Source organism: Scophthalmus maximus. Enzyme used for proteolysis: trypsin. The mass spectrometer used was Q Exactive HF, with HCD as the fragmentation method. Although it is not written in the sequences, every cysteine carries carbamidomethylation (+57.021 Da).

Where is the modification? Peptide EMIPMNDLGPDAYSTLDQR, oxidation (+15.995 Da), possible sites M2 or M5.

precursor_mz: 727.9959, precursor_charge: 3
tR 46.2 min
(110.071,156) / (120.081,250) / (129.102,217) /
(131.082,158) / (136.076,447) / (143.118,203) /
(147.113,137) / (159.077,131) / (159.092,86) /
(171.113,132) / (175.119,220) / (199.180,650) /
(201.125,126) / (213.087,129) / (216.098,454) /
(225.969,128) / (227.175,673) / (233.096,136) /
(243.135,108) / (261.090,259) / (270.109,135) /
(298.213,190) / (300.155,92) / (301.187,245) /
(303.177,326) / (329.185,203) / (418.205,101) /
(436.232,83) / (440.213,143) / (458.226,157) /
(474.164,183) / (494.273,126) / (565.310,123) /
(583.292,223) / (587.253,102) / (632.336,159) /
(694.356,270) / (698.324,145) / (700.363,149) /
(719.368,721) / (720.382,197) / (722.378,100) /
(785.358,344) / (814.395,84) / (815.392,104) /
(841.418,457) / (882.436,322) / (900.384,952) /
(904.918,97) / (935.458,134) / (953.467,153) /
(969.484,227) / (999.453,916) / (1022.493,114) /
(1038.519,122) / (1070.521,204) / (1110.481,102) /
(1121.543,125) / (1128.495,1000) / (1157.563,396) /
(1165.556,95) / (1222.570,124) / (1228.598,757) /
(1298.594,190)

The site that agrees with b2 at 261.090 and y16^2 at 904.918 is M5 and not M2. The peptide is EMIPM(ox)NDLGPDAYSTLDQR, with the modification on M5.

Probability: 0.99
Peak identities: {"imm(Y)": 136.076, "y1": 175.119, "a2": 233.096, "b2": 261.090, "GPD internal": 270.109, "y2": 303.177, "y3": 418.205, "PM(ox)ND internal": 474.164, "PM(ox)NDL internal": 587.253, "y5": 632.336, "y6": 719.368, "y7": 882.436, "y16^2": 904.918, "y8-H2O": 935.458, "y8": 953.467, "y10": 1165.556, "y11": 1222.570}
Another precursor seems to contribute: SAGLEVDSDFGGFR, 2+, precursor 728.84. Ions: b2 159.077, b3 216.098, b4 329.185, y4 436.232, b5 458.226, y6 698.324, y7 785.358, y8 900.384, y9 999.453, y10 1128.495, y12 1298.594